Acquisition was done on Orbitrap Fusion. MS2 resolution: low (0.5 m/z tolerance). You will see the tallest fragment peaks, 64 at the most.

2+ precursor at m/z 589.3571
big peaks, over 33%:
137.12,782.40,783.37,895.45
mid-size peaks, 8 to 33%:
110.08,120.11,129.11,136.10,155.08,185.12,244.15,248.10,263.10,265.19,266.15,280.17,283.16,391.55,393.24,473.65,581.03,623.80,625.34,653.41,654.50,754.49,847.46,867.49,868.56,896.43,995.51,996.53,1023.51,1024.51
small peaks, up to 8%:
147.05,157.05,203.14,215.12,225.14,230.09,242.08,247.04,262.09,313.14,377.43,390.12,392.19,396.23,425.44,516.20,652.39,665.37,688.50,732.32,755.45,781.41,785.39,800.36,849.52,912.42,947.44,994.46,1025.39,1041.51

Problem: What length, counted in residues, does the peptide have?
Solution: The peptide has 9 residues.

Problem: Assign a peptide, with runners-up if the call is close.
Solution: IR[Label:13C(6)15N(4)]LPYELQK[Label:13C(6)15N(2)] (99%)

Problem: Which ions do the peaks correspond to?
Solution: 155.08 = y(1) +K[Label:13C(6)15N(2)]; 283.16 = y(2) +Q; 396.23 = y(3) +L; 785.39 = y(6) +PYE; 280.17 = b(2) +IR[Label:13C(6)15N(4)]; 393.24 = b(3) +L; 653.41 = b(5) +PY; 782.40 = b(6) +E; 895.45 = b(7) +L; 1023.51 = b(8) +Q; 137.12 = y(1)-H2O; 265.19 = y(2)-H2O; 266.15 = y(2)-NH3; 262.09 = b(2)-H2O; 263.10 = b(2)-NH3; 625.34 = a(5); 867.49 = a(7); 995.51 = a(8); 136.10 = immonium Y; 654.50 = b(5) iso1; 783.37 = b(6) iso1; 1024.51 = b(8) iso1

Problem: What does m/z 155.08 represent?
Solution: m/z 155.08 is identified as y(1), representing the last residue (K), charge 1+.

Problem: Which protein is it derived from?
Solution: Heat shock 70 kDa protein 4L (HSPA4L, O95757), residues 85 to 93.

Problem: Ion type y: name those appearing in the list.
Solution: y1, y2, y3 and y6.

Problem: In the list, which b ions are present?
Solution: b2, b3, b5, b6, b7 and b8.